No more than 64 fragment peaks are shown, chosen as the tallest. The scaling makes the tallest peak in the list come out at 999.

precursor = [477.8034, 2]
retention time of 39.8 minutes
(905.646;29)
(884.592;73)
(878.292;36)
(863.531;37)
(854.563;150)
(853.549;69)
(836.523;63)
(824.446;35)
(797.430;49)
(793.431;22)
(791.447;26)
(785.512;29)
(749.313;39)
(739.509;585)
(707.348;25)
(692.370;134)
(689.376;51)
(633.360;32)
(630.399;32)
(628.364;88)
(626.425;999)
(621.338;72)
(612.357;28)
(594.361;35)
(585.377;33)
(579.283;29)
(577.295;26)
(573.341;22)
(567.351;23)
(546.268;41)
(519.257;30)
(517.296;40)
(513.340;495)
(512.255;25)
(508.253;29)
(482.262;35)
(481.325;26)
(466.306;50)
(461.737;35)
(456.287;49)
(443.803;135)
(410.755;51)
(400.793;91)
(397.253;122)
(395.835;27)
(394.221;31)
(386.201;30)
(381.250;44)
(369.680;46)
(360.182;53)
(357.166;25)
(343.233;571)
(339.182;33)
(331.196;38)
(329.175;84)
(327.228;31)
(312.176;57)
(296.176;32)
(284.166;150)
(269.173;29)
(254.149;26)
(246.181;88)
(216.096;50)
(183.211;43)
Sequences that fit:
- TNILGLPVK - very high, 99%
Mods: none
Formula: C44H79N11O12
Bonds covered: 6 of 8
Precursor neutral mass: 953.592 Da
Stretches of unproven order: G5-L6, V8-K9
Identified fragments:
216.096 b2
246.181 y2
343.233 y3
381.250 int LGLP
482.262 b5-NH3
513.340 y5
594.361 b6-H2O
626.425 y6
739.509 y7
836.523 y8-NH3
853.549 y8

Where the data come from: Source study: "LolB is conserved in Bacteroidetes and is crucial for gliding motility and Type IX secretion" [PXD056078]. organism=Flavobacterium johnsoniae. The proteins were cleaved with trypsin. Source instrument: timsTOF Pro.